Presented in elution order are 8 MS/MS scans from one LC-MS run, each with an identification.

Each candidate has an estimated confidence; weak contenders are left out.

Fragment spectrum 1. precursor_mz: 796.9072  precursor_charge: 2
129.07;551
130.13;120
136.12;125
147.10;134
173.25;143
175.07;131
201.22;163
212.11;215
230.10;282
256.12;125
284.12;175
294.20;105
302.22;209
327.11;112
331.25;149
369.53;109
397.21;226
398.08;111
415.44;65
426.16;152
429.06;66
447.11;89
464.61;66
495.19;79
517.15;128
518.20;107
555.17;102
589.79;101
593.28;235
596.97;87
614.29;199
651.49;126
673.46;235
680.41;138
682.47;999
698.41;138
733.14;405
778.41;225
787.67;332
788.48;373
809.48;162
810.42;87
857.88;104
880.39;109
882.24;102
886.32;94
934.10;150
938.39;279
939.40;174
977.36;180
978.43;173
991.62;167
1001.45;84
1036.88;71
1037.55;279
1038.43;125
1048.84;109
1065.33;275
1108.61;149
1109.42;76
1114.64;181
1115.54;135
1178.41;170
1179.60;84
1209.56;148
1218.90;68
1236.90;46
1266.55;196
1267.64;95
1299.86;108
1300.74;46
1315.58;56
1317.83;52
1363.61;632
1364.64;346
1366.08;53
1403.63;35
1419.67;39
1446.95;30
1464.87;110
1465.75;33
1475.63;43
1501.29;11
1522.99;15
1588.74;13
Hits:
  KTPGTAVEEYWVGR (very high)
Modifications: none
Monoisotopic mass: 1591.7995 Da
Precursor neutral mass: 1591.800 Da
Fragment matches: Y immonium (136.12); y1 (175.07); b2-H2O (212.11); b2 (230.10); b3 (327.11); y3 (331.25); y4 (517.15); y5 (680.41); y12++ (682.47); y13++ (733.14); p-H2O++ (787.67); y6 (809.48); y6 isotope (810.42); y7 (938.39); y7 isotope (939.40); y8 (1037.55); y8 isotope (1038.43); y9 (1108.61); y9 isotope (1109.42); y10 (1209.56); y11 (1266.55); y11 isotope (1267.64); y12 (1363.61); y12 isotope (1364.64)

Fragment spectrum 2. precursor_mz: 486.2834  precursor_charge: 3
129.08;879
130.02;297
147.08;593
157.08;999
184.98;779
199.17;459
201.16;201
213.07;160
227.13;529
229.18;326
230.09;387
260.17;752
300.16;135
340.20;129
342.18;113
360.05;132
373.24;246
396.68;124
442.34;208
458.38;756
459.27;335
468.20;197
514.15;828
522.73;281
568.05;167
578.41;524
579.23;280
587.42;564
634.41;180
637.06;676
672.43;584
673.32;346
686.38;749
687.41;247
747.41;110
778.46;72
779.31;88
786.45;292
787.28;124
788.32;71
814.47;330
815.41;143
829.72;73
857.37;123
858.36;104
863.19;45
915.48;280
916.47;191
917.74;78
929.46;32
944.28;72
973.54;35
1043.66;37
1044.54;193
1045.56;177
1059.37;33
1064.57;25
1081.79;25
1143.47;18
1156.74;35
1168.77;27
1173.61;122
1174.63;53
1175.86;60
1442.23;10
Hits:
  LAVEETKGDLLLR (very high)
Modifications: none
Monoisotopic mass: 1455.8297 Da
Precursor neutral mass: 1455.828 Da
Fragment matches: a2 or y1-H2O (157.08); b2 (184.98); y3++ (201.16); y8++ (458.38); y4 (514.15); y9++ (522.73); y10-H2O++ (578.41); y10++ (587.42); y11++ (637.06); y12++ (672.43); y6 (686.38); y6 isotope (687.41); y7 (814.47); y7 isotope (815.41); y8 (915.48); y8 isotope (916.47); y9 (1044.54); y10 (1173.61); y10 isotope (1174.63)

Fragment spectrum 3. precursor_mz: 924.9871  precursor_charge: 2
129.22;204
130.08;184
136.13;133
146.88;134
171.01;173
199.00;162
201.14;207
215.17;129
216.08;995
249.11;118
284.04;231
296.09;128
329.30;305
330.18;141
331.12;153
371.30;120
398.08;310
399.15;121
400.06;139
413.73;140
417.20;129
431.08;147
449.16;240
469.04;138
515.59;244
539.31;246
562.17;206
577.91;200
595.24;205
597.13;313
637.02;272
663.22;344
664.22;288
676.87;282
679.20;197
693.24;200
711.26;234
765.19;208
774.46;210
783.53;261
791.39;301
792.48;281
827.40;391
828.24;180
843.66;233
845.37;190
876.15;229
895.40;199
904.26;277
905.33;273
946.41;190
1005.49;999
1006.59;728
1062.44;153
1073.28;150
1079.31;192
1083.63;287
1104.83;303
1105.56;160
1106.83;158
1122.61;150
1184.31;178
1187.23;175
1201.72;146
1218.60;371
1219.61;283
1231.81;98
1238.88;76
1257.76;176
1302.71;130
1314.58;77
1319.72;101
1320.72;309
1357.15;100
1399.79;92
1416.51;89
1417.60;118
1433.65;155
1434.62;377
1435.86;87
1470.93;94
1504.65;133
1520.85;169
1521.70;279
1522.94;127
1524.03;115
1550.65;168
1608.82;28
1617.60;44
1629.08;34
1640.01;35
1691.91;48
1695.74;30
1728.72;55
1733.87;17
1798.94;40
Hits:
  TNLSNTNVTLQTINSTK (very high)
Modifications: none
Monoisotopic mass: 1847.9589 Da
Precursor neutral mass: 1847.960 Da
Fragment matches: y1 (146.88); b2-NH3 (199.00); b2 (216.08); b3 (329.30); b4-H2O (398.08); y4-H2O (431.08); y4 (449.16); y5 (562.17); y6 (663.22); y7 (791.39); b8-NH3 (827.40); b8-NH3 isotope (828.24); y8 (904.26); y9 (1005.49); y9 isotope (1006.59); y10 (1104.83); y11 (1218.60); y11 isotope (1219.61); y12-NH3 (1302.71); y12 (1319.72); y13 (1433.65); y14 (1520.85)

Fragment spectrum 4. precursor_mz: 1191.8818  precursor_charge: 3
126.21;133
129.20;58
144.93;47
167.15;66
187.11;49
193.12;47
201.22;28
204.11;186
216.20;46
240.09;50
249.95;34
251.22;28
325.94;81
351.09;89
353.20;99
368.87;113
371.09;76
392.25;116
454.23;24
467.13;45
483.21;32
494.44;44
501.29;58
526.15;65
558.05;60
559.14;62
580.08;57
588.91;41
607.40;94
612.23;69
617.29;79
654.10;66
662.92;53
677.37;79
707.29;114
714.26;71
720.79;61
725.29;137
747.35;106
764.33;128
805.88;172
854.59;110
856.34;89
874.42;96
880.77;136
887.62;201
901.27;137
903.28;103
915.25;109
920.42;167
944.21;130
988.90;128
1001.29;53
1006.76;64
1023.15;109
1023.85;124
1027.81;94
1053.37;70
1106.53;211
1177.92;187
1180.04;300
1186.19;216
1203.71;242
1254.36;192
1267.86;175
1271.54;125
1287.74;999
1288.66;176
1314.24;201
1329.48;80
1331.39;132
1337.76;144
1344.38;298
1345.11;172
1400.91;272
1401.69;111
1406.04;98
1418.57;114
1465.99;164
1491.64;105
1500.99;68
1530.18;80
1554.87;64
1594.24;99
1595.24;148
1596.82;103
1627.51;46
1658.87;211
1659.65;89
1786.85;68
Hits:
  EKEEEELLPESERPEMLSEQEHMSISGSSAR (high)
Modifications: none
Monoisotopic mass: 3572.6247 Da
Precursor neutral mass: 3572.624 Da
Fragment matches: y3++ (167.15); b2-H2O (240.09); a5 (617.29); y7 (677.37); y8-NH3 (747.35); y8 (764.33); y18++ (988.90); y29+++ (1106.53); p-H2O+++ (1186.19); b21++ or y12-H2O (1271.54); y23++ (1287.74); b22-H2O++ (1331.39); y24++ (1344.38); y25++ (1400.91); b23++ (1406.04); y13 (1418.57); y27++ (1530.18); y28++ (1594.24); y29++ (1658.87)

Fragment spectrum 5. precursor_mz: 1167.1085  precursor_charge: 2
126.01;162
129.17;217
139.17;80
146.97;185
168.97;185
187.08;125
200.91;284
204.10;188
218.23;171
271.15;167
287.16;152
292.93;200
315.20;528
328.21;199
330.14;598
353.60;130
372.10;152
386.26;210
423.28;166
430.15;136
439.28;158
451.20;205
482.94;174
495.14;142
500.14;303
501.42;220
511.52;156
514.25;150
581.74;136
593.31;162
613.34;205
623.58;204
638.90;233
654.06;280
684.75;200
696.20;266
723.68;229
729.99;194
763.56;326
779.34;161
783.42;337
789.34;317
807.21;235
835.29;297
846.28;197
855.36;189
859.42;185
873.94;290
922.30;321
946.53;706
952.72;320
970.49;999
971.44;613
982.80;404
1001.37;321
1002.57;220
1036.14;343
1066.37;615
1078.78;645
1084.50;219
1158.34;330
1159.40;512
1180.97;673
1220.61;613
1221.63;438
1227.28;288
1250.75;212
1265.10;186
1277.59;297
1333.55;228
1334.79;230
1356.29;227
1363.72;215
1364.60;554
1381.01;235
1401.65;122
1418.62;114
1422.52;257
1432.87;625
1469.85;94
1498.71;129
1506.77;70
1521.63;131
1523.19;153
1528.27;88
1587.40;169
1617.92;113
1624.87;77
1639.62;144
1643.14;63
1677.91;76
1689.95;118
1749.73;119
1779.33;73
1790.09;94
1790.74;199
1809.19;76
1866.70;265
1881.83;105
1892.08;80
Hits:
  AEEISTAQAVIHLPGSASANAPAK (very high)
Modifications: none
Monoisotopic mass: 2332.2023 Da
Precursor neutral mass: 2332.202 Da
Fragment matches: y1-H2O (129.17); y1 (146.97); y2 (218.23); y3 (315.20); b3 (330.14); y4 (386.26); y5 (500.14); b6-H2O (613.34); y11 (970.49); y11 isotope (971.44); p-H2O++ (1158.34); y13 (1220.61); y13 isotope (1221.63); b12 (1250.75); b13 (1363.72); y15 (1432.87)

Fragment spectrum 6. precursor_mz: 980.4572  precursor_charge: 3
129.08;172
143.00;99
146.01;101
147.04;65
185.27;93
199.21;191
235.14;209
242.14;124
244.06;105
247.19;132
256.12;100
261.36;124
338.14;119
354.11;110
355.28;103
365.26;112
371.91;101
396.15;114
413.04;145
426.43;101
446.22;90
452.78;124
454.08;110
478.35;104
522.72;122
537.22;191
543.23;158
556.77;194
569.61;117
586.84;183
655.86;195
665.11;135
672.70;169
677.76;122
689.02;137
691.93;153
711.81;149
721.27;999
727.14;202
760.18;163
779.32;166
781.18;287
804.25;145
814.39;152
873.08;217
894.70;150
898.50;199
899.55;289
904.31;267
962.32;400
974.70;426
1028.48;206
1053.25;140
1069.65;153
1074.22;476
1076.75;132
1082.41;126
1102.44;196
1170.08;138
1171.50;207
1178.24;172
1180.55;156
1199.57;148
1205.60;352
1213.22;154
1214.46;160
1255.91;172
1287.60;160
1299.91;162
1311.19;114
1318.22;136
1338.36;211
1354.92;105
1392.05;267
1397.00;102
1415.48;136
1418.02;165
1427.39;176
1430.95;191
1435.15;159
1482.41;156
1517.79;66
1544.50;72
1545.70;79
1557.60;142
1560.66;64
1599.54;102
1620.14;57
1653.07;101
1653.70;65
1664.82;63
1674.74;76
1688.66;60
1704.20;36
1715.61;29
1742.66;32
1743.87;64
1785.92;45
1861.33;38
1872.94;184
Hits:
  QQDVENELKIWDPHNDQNAQGDAFK (very high)
Modifications: none
Monoisotopic mass: 2938.3482 Da
Precursor neutral mass: 2938.350 Da
Fragment matches: y1-H2O or b2++ (129.08); b3-H2O (354.11); y3 (365.26); y5 (537.22); y6 (665.11); y12++ (672.70); y13++ (721.27); y14++ (779.32); p-H2O+++ (974.70); b18++ (1102.44); b10-NH3 (1180.55); b24++ or y24-H2O++ (1397.00); y15 (1742.66)

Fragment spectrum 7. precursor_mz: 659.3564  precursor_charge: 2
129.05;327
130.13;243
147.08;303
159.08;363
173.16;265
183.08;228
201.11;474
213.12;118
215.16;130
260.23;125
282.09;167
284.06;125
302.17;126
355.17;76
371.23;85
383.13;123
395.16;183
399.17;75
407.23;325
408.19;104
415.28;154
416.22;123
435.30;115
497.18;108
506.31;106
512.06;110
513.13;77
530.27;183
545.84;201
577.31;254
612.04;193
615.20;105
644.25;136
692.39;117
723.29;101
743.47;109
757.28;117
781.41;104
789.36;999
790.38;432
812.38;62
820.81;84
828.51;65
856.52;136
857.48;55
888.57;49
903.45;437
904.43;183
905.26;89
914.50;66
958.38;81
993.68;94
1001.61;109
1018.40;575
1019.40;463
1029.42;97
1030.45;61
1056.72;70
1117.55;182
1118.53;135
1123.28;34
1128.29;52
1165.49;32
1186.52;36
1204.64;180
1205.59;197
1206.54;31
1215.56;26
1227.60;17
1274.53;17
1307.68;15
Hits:
  LSVDNPDAVFLK (very high)
Modifications: none
Monoisotopic mass: 1316.6976 Da
Precursor neutral mass: 1316.698 Da
Fragment matches: y1-H2O (129.05); y1 (147.08); a2 (173.16); b2-H2O (183.08); b2 (201.11); y2 (260.23); b3-H2O (282.09); y7++ (395.16); y3 (407.23); y3 isotope (408.19); b4 (415.28); y4 (506.31); y5 (577.31); y6 (692.39); b7-H2O (723.29); y7 (789.36); y7 isotope (790.38); b8 (812.38); y8 (903.45); y8 isotope (904.43); y9 (1018.40); y9 isotope (1019.40); y10 (1117.55); y10 isotope (1118.53); y11-H2O (1186.52); y11 (1204.64)

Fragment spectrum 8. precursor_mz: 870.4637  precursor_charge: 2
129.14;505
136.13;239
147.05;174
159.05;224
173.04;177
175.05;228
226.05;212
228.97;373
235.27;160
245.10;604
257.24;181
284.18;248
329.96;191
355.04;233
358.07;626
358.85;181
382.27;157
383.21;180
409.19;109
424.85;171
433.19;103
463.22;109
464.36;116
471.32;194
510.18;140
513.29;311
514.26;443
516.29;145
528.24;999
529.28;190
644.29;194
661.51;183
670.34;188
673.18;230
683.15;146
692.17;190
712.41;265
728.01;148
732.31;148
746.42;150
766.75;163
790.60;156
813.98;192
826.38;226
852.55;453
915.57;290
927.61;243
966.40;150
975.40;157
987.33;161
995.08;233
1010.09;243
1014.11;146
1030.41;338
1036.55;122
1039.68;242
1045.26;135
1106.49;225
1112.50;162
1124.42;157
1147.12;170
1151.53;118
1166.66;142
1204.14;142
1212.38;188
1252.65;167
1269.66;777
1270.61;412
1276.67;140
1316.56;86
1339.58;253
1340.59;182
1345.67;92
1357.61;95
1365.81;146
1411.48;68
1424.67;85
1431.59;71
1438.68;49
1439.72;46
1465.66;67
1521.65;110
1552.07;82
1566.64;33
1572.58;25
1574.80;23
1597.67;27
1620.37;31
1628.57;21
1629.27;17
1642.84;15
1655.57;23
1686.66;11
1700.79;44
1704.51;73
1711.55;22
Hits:
  [+42.0106]-ADEIGNGDTLALPVGKK (very high)
Modifications: acetylation on the N-terminus
Monoisotopic mass: 1738.9101 Da
Precursor neutral mass: 1738.913 Da
Fragment matches: y1-H2O (129.14); y1 (147.05); b2 (228.97); y2-H2O (257.24); a3 (329.96); b3 (358.07); b4 (471.32); b5-H2O (510.18); y5 or b5 (528.24); y14++ (692.17); y7 (712.41); b12 (1212.38); y13-NH3 (1252.65); y13 (1269.66); y13 isotope (1270.61); y14-NH3 (1365.81); b15 (1465.66)

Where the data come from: In terms of species, the sample is from Xenopus laevis. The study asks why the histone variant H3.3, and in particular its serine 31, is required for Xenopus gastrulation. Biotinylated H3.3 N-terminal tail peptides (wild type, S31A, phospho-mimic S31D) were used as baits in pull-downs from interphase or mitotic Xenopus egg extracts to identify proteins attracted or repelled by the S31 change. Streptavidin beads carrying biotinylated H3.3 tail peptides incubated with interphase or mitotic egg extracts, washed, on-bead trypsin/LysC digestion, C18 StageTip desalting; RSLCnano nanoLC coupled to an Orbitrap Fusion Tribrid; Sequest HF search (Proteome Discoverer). Experimental condition: material: egg extract; extract: biotinylated H3.3 N-terminal tail peptide pull-down, streptavidin beads. The protease here was trypsin. For these spectra the fragmentation method was HCD. Expect fragment mass errors of up to 0.5 m/z.